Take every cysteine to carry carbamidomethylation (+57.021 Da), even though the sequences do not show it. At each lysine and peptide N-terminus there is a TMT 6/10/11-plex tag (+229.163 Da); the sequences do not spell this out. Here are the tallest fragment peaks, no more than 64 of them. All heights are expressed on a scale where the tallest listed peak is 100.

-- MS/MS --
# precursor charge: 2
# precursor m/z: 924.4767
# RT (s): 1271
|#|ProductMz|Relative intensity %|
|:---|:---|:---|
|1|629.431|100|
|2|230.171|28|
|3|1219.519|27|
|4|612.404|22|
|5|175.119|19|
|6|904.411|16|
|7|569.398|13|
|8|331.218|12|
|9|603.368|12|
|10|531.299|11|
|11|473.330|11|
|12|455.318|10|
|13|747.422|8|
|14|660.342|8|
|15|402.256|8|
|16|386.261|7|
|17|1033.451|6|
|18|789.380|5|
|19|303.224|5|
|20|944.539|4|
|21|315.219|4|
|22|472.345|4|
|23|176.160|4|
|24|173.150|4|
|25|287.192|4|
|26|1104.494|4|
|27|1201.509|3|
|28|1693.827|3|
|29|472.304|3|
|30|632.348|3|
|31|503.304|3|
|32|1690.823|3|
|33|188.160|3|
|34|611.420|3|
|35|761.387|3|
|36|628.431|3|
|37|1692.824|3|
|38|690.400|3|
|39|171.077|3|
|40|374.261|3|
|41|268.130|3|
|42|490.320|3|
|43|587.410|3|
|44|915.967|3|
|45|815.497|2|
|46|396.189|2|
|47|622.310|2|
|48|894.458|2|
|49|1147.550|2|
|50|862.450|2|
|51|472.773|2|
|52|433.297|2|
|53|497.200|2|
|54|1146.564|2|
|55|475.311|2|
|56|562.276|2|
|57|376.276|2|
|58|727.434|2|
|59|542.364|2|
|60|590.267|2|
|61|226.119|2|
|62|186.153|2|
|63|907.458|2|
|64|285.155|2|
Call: TAEEEDEADPKR
Chance of being right: 99%
Competing matches: none found
Modifications: only the fixed ones; Elemental formula: C71[13C]8H128N18[15N]2O30; Calculated mass: 1846.9314 Da; Share of listed intensity explained: 70%; Bonds covered: 10 of 11; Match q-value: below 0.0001; Precursor neutral mass: 1846.939 Da; Residues the ladder does not order: P10-K11
Matched peaks:
| m/z | ion |
|---|---|
| 175.119 | y1 |
| 629.431 | y3 |
| 815.497 | y5 |
| 944.539 | y6 |
| 472.773 | y6 2+ |
| 331.218 | b1 |
| 402.256 | b2 |
| 531.299 | b3 |
| 660.342 | b4 |
| 789.380 | b5 |
| 904.411 | b6 |
| 1033.451 | b7 |
| 1104.494 | b8 |
| 1219.519 | b9 |
| 611.420 | y3-H2O |
| 612.404 | y3-NH3 |
| 727.434 | y4-NH3 |
| 1201.509 | b9-H2O |
| 303.224 | a1 |
| 374.261 | a2 |
| 503.304 | a3 |
| 632.348 | a4 |
| 761.387 | a5 |
| 915.967 | p-NH3 2+ |
| 455.318 | PK internal |
| 230.171 | cleaved tag |

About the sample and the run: The sample is from Mus musculus. Proteins were subjected to digestion with trypsin. The instrument was Q Exactive HF.